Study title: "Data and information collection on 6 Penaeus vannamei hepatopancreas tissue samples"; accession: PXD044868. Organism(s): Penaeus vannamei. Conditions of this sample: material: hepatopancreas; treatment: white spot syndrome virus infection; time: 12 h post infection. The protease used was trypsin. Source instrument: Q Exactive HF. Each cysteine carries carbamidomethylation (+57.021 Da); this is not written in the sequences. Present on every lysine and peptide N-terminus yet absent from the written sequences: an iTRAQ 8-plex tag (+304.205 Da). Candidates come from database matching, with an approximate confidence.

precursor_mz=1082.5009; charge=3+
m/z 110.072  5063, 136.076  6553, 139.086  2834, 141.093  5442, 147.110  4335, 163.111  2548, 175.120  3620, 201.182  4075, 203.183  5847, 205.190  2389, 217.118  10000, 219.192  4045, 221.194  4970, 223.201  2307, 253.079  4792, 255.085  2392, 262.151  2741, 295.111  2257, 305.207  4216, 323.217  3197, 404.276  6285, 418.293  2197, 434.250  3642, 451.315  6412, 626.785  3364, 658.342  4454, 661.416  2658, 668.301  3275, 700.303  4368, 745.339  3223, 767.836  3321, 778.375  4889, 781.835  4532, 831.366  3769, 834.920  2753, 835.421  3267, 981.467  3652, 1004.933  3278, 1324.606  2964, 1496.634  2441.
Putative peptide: ESHPHDMNM(+15.99)YVFIEDVTMTSGIESR
Probability: 0.85
Next best: ESHPHDM(+15.99)NMYVFIEDVTMTSGIESR 0.05
Positional isomers that this scan does not fully resolve.
Calculated mass: 3244.4782 Da | Precursor error: +0.8 ppm | Intensity explained: 31% | Cleavages seen: 10 of 24 | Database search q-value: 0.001 | Taxon: Penaeus vannamei | Observed mass: 3244.481 Da
Fragment annotation, taking the likeliest candidate: 136.08 = imm. Y, 110.07 = imm. H, 781.84 = b10++, 658.34 = b3, 700.30 = b9++, 831.37 = b11++, 981.47 = y9, 434.25 = b1, 175.12 = y1, 626.79 = b8++, 1324.61 = y12, 262.15 = y2